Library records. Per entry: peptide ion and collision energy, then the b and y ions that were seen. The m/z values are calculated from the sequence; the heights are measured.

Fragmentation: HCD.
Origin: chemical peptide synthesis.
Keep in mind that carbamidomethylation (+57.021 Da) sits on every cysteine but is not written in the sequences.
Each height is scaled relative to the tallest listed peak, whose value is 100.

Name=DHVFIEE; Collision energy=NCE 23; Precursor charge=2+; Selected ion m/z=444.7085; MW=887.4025
Product m/z	height	annotation
148.060	100	y1
253.093	12	b2
277.103	10	y2
306.661	2	b5 2+
352.162	29	b3
371.182	3	b6 2+
499.230	62	b4
612.314	68	b5
741.357	62	b6
END

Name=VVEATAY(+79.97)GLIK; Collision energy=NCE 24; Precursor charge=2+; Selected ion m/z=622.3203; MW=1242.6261
Product m/z	height	annotation
147.113	9	y1
199.144	74	b2
260.197	5	y2
328.187	30	b3
399.224	17	b4
423.212	10	y7 2+
430.302	10	y4
458.731	2	y8 2+
500.271	6	b5
523.252	19	y9 2+
571.309	3	b6
572.786	14	y10 2+
673.332	27	y5
744.369	48	y6
814.338	1	b7
845.417	67	y7
871.360	1	b8
916.454	59	y8
984.444	3	b9
1045.497	100	y9
1097.528	2	b10
1144.565	5	y10
END

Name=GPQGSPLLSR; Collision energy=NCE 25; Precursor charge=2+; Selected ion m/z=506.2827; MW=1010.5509
Product m/z	height	annotation
155.081	28	b2
175.119	3	y1
262.151	14	y2
283.140	17	b3
293.190	5	y5 2+
340.162	10	b4
375.235	8	y3
427.194	19	b5
429.246	8	y8 2+
477.772	31	y9 2+
488.319	3	y4
585.372	78	y5
637.330	1	b7
672.404	22	y6
729.425	100	y7
750.414	2	b8
857.484	33	y8
END

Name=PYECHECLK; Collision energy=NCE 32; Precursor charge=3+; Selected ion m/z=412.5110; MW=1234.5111
Product m/z	height	annotation
147.113	98	y1
260.197	36	y2
261.123	34	b2
343.668	50	y5 2+
344.131	24	b5 2+
390.166	13	b3
408.653	26	b6 2+
420.228	73	y3
423.683	84	y6 2+
488.205	33	y7 2+
488.668	21	b7 2+
549.270	88	y4
550.197	5	b4
569.736	100	y8 2+
686.329	81	y5
816.298	15	b6
846.360	89	y6
975.402	34	y7
END